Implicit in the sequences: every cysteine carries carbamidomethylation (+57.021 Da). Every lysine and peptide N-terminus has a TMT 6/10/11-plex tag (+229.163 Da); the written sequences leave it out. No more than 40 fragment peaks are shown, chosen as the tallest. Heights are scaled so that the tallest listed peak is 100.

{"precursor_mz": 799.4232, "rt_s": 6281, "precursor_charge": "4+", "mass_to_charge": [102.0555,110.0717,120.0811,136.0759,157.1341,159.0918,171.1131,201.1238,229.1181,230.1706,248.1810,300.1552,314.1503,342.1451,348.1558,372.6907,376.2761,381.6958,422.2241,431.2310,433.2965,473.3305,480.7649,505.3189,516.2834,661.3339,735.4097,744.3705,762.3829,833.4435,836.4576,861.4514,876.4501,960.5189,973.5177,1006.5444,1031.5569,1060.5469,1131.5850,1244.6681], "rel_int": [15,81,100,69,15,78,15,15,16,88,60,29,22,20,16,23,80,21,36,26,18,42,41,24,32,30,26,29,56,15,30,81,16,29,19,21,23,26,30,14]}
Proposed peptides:
* STQDTVVALDALSAYWIASHTTEEK (0.99)
Modified residues: only the fixed ones
Formula: C136[13C]8H226N32[15N]2O47
Calculated monoisotopic mass: 3193.6549 Da
Error: +2.8 ppm
Matched intensity: 64%
Bonds covered: 14 of 24
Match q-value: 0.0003
Protein match: Complement component 4A (C4A, A0AAA9S3H4)
Residues: 1299-1323
Protein's organism: Bos taurus
Neutral mass: 3193.664 Da
Residues whose order the peaks leave open: S1-D4, L9-L12, S13-W16, T22-E23
Ions assigned:
| m/z | ion |
|---|---|
| 376.2761 | y1 |
| 505.3189 | y2 |
| 735.4097 | y4 |
| 836.4576 | y5 |
| 973.5177 | y6 |
| 1060.5469 | y7 |
| 1131.5850 | y8 |
| 1244.6681 | y9 |
| 876.4501 | y13(2+) |
| 661.3339 | b4 |
| 762.3829 | b5 |
| 861.4514 | b6 |
| 960.5189 | b7 |
| 1031.5569 | b8 |
| 744.3705 | b5-H2O |
| 171.1131 | int VA |
| 201.1238 | int TV |
| 229.1181 | int LD |
| 300.1552 | int ALD |
| 102.0555 | imm E |
| 110.0717 | imm H |
| 136.0759 | imm Y |
| 159.0918 | imm W |
| 230.1706 | intact tag |

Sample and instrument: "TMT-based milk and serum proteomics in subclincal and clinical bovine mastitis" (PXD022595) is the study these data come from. The sample analysed here came from Bos taurus. Experimental condition: material: serum. Proteins were proteolysed with trypsin. The measurements were made on Q Exactive.